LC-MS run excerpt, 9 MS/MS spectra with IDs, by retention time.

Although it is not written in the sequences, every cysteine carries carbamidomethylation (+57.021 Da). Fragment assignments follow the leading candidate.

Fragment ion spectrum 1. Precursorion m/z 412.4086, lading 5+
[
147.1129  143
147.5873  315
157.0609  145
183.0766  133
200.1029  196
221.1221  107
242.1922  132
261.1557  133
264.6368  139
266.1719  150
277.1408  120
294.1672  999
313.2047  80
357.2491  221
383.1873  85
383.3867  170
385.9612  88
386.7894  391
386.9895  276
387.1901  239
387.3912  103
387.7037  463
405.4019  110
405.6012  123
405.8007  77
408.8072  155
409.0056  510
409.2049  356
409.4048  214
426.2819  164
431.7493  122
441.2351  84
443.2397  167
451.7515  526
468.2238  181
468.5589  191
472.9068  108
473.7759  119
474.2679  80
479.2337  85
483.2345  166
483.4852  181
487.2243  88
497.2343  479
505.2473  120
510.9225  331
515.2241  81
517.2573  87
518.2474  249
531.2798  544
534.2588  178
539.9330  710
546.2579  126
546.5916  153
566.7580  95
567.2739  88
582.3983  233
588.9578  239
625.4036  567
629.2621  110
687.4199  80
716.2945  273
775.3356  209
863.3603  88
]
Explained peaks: 147.1129: y1+ +K, 451.7515: y6++, 472.9068: y11+++, 510.9225: y12+++ +N, 539.9330: y13+++ +S, 588.9578: y14+++ +F, 294.1672: b2+ +RH, 147.5873: b2++, 441.2351: b3+ +F, 221.1221: b3++, 264.6368: b4++ +S, 443.2397: y6-NH3++, 277.1408: b2-NH3+, 266.1719: a2+, 408.8072: parent-H2O^5, 409.0056: parent-NH3^5, 409.2049: parent-NH3^5 13C, 409.4048: parent-NH3^5 13C2
Call: RHFSNADRGDWQRERK, probability 90%

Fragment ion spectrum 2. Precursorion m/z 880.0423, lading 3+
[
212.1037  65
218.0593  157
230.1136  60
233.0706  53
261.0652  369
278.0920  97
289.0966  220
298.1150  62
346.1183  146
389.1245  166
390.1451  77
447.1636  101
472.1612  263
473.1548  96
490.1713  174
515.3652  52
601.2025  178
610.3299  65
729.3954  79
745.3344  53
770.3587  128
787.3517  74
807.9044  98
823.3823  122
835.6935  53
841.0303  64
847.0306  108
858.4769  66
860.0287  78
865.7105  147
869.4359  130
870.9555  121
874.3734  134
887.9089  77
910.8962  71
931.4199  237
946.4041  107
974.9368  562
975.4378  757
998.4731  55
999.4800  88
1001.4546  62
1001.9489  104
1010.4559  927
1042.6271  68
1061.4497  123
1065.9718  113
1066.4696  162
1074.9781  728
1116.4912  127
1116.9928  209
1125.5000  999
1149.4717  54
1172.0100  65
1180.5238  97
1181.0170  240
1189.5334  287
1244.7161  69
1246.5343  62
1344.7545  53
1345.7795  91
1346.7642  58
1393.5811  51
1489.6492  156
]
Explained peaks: 610.3299: y5+, 770.3587: y6+ +C, 869.4359: y7+ +V, 998.4731: y8+ +E, 1489.6492: y12+, 745.3344: y12++, 823.3823: y13++ +R, 887.9089: y14++ +E, 931.4199: y15++ +S, 974.9368: y16++ +S, 1010.4559: y17++ +A, 1074.9781: y18++ +E, 1125.5000: y19++ +T, 1189.5334: y20++ +Q, 261.0652: b2+ +[Carbamyl]-GC, 389.1245: b3+ +Q, 490.1713: b4+ +T, 1393.5811: b12+, 1001.4546: y17-H2O++, 1001.9489: y17-NH3++, 1065.9718: y18-H2O++, 1066.4696: y18-NH3++, 1116.4912: y19-H2O++, 1116.9928: y19-NH3++, 1180.5238: y20-H2O++, 1181.0170: y20-NH3++, 472.1612: b4-H2O+, 601.2025: b5-H2O+, 233.0706: a2+, 874.3734: parent-NH3+++, 212.1037: int. QT-H2O, 218.0593: int. CG, 230.1136: int. QT, 289.0966: int. CQ, 390.1451: int. CQT, 975.4378: y16++ 13C
Call: [Carbamyl]-GCQTEASSERPFSCEVCGRSYK, probability 99%

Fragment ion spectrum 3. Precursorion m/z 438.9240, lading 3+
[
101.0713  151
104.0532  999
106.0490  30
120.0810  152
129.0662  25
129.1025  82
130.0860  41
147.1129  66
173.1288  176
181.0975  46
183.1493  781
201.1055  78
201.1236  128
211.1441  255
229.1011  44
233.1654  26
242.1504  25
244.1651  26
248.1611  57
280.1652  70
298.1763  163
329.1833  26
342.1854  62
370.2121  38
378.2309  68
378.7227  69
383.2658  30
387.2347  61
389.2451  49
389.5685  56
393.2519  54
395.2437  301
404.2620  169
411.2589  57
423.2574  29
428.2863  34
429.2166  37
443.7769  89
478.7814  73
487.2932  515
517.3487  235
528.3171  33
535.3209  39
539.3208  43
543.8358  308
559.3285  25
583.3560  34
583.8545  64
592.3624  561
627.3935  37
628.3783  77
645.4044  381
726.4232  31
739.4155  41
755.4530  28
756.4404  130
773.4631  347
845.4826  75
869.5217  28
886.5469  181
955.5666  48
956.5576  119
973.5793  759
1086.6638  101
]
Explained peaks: 147.1129: y1+ +K, 248.1611: y2+ +T, 404.2620: y3+ +R, 517.3487: y4+ +I, 645.4044: y5+ +Q, 773.4631: y6+ +Q, 387.2347: y6++, 886.5469: y7+ +L, 443.7769: y7++, 973.5793: y8+ +S, 487.2932: y8++, 1086.6638: y9+ +I, 543.8358: y9++, 592.3624: y10++ +P, 395.2437: y10+++, 229.1011: b2+ +MP, 342.1854: b3+ +I, 429.2166: b4+ +S, 129.1025: y1-H2O+, 130.0860: y1-NH3+, 627.3935: y5-H2O+, 628.3783: y5-NH3+, 755.4530: y6-H2O+, 756.4404: y6-NH3+, 378.2309: y6-H2O++, 378.7227: y6-NH3++, 869.5217: y7-NH3+, 955.5666: y8-H2O+, 956.5576: y8-NH3+, 478.7814: y8-NH3++, 535.3209: y9-NH3++, 583.3560: y10-H2O++, 583.8545: y10-NH3++, 201.1055: a2+, 173.1288: int. IS-CO, 183.1493: int. PI-CO, 201.1236: int. IS, 211.1441: int. PI, 242.1504: int. LQ, 280.1652: int. PIS-H2O, 298.1763: int. PIS, 329.1833: int. SLQ, 411.2589: int. PISL, 539.3208: int. PISLQ, 101.0713: Imm-Q, 104.0532: Imm-M
Call: MPISLQQIRTK, probability 99%

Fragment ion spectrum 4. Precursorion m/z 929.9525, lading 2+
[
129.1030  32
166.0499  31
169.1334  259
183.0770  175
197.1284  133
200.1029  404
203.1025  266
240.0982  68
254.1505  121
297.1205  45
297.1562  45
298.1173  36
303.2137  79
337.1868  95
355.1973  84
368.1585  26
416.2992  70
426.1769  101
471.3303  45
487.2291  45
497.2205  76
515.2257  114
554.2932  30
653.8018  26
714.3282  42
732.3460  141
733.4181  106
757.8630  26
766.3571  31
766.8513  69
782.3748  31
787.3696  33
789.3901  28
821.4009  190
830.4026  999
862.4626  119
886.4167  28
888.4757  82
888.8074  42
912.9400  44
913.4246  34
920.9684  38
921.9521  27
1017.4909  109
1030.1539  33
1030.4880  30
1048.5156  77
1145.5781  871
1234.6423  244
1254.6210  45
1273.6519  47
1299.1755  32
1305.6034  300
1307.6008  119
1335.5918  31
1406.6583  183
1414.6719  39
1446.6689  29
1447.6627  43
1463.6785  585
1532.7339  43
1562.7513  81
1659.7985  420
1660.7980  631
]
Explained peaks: 303.2137: y2+ +RK, 416.2992: y3+ +I, 733.4181: y5+ +WM, 862.4626: y6+ +E, 1048.5156: y8+ +GE, 1145.5781: y9+ +P, 1305.6034: y10+ +C, 1406.6583: y11+ +T, 1463.6785: y12+ +G, 732.3460: y12++, 1562.7513: y13+ +V, 1659.7985: y14+ +P, 830.4026: y14++, 200.1029: b2+ +AQ, 297.1562: b3+ +P, 554.2932: b6+ +VGT, 714.3282: b7+ +C, 129.1030: y1-H2O+, 821.4009: y14-H2O++, 183.0770: b2-NH3+, 169.1334: int. PV-CO, 197.1284: int. PV, 254.1505: int. PVG, 355.1973: int. PVGT, 515.2257: int. PVGTC, 1660.7980: y14+ 13C
Call: AQPVGTCPGEEWMIRK, probability 99%

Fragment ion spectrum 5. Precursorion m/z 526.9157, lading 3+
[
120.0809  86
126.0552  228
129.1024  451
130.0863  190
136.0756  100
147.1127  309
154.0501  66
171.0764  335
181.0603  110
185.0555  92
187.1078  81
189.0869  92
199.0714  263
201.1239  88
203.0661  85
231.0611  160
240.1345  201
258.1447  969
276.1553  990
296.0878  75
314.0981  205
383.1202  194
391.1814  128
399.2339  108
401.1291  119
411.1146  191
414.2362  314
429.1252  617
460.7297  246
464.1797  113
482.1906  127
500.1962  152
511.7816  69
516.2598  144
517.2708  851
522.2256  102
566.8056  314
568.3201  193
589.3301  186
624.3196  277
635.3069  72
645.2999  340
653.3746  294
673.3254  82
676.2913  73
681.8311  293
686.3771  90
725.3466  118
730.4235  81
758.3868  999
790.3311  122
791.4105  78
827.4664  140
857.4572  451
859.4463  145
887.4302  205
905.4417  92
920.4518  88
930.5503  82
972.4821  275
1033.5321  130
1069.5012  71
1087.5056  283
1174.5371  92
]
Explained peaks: 147.1127: y1+ +K, 276.1553: y2+ +E, 391.1814: y3+ +D, 522.2256: y4+ +M, 635.3069: y5+ +I, 791.4105: y6+ +R, 920.4518: y7+ +E, 460.7297: y7++, 1033.5321: y8+ +L, 517.2708: y8++, 566.8056: y9++ +V, 624.3196: y10++ +D, 681.8311: y11++ +D, 725.3466: y12++ +S, 129.1024: y1-H2O+, 130.0863: y1-NH3+, 258.1447: y2-H2O+, 673.3254: y11-NH3++, 199.0714: b2-H2O+, 314.0981: b3-H2O+, 429.1252: b4-H2O+, 189.0869: a2+, 185.0555: int. SD-H2O, 203.0661: int. SD, 231.0611: int. DD, 399.2339: int. LER, 516.2598: int. RIMD
Call: ESDDVLERIMDEK, probability 99%

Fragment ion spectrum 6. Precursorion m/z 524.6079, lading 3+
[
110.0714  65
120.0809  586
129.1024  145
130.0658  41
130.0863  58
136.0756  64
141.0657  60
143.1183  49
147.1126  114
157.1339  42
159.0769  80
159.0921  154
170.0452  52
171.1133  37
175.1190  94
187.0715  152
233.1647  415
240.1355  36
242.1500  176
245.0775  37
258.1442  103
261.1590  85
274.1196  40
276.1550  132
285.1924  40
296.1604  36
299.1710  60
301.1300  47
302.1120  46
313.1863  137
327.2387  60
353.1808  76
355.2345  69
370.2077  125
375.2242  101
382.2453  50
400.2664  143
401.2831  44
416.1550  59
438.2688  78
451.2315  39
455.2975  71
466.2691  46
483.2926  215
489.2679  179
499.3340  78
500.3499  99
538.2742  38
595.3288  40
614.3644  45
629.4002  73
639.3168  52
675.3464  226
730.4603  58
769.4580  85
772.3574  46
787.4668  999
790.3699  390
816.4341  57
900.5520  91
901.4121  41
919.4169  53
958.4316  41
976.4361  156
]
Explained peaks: 147.1126: y1+ +K, 276.1550: y2+ +E, 375.2242: y3+ +V, 489.2679: y4+ +N, 675.3464: y5+ +W, 790.3699: y6+ +D, 919.4169: y7+ +E, 976.4361: y8+ +G, 242.1500: b2+ +IQ, 313.1863: b3+ +A, 483.2926: b5+ +LG, 129.1024: y1-H2O+, 130.0863: y1-NH3+, 258.1442: y2-H2O+, 130.0658: y2-NH3++, 772.3574: y6-H2O+, 901.4121: y7-H2O+, 958.4316: y8-H2O+, 296.1604: b3-NH3+, 466.2691: b5-NH3+, 285.1924: a3+, 455.2975: a5+, 355.2345: int. ALGL, 370.2077: int. QALG, 416.1550: int. DWN, 159.0921: Imm-W
Call: IQALGLGEDWNVEK, probability 99%

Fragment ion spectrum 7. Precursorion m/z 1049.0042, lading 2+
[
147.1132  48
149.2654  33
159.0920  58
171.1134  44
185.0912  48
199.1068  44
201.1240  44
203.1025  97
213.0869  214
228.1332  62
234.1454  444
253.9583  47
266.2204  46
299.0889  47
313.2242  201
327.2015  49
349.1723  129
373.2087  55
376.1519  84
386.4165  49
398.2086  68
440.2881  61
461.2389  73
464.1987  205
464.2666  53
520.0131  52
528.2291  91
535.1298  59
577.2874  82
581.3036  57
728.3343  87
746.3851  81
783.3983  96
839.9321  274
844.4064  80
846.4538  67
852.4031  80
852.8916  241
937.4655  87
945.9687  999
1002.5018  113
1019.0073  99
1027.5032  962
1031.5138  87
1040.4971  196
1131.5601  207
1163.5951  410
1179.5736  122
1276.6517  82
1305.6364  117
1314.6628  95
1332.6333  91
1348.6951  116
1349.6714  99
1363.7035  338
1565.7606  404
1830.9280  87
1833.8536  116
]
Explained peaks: 147.1132: y1+ +K, 234.1454: y2+ +S, 349.1723: y3+ +D, 464.1987: y4+ +D, 577.2874: y5+ +L, 846.4538: y7+ +RI, 1163.5951: y10+ +STE, 1363.7035: y12+ +SI, 1565.7606: y14+ +SD, 783.3983: y14++, 839.9321: y15++ +I, 945.9687: y17++ +PD, 937.4655: y17-NH3++, 1040.4971: parent-NH3++, 185.0912: int. PD-CO, 201.1240: int. IS, 213.0869: int. PD, 528.2291: int. PDISD
Call: [Carbamyl]-YPDISDSISTERILDDSK, probability 99%

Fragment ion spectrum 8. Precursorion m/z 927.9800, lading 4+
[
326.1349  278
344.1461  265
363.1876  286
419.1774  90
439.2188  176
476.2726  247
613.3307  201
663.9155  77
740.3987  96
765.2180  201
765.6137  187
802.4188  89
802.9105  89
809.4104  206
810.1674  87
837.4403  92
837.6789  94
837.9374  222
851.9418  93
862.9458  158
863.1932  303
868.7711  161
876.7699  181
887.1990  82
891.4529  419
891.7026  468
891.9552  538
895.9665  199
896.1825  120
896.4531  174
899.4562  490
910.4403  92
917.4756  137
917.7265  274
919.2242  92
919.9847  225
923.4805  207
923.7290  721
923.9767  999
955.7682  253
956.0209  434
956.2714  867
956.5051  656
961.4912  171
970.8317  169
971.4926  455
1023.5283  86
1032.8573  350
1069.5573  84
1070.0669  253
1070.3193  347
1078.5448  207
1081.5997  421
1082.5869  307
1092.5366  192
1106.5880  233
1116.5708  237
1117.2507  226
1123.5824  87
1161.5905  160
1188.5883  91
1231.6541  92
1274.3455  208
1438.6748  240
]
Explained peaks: 363.1876: y3+ +TDK, 476.2726: y4+ +L, 613.3307: y5+ +H, 1106.5880: y9+, 956.5051: y16++, 876.7699: y22+++, 1023.5283: y26+++, 740.3987: b7+, 1081.5997: b10+ +LID, 899.4562: b16++, 970.8317: b26+++, 1032.8573: b27+++ +W, 1078.5448: b28+++ +H, 923.4805: parent-H2O++++, 923.7290: parent-NH3++++, 923.9767: parent-NH3++++ 13C
Call: ARDINAVLIDMERQGDVYRQGTTPPIWHLTDK, probability 90%

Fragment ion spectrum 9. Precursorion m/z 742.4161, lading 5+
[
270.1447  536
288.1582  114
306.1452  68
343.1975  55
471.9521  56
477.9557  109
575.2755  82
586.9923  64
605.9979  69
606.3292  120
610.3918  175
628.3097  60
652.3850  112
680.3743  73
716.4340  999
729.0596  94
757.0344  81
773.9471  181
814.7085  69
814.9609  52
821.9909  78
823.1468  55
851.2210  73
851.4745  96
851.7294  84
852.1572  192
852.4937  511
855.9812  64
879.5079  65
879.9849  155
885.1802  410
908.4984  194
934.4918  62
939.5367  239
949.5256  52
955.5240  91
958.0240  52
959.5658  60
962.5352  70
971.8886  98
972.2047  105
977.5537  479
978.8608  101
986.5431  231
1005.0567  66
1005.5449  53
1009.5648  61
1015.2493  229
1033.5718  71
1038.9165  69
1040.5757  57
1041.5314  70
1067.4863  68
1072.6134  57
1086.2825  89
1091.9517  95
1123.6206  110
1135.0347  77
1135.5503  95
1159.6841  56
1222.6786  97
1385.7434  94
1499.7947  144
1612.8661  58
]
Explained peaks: 610.3918: y10++, 716.4340: y12++ +PD, 477.9557: y12+++, 773.9471: y13++ +D, 879.9849: y15++ +PD, 586.9923: y15+++, 908.4984: y16++ +G, 605.9979: y16+++, 958.0240: y17++ +V, 986.5431: y18++ +G, 823.1468: y22+++, 852.1572: y23+++ +S, 885.1802: y24+++ +V, 939.5367: y25+++ +Y, 977.5537: y26+++ +N, 1015.2493: y27+++ +L, 1038.9165: y28+++ +A, 1072.6134: y29+++ +T, 288.1582: b3+ +STV, 949.5256: y17-NH3++, 270.1447: b3-H2O+, 575.2755: b6-H2O+, 306.1452: int. FGT, 343.1975: int. GTAL, 606.3292: y16+++ 13C, 852.4937: y23+++ 13C
Call: STVFGTALNYVSLRILGVGPDDPDLVRARNILHK as its M+1 isotope, probability 90%

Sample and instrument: The origin of the sample is Homo sapiens. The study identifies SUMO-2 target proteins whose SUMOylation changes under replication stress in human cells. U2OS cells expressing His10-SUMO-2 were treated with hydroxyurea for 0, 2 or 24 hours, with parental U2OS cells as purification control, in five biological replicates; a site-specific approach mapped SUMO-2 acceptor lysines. The sample: strain: U2OS; treatment: hydroxyurea; time: 24 h; extract: His10-SUMO-2 conjugate purification (denaturing). The proteins were cleaved with trypsin. Precursor fragmentation: HCD.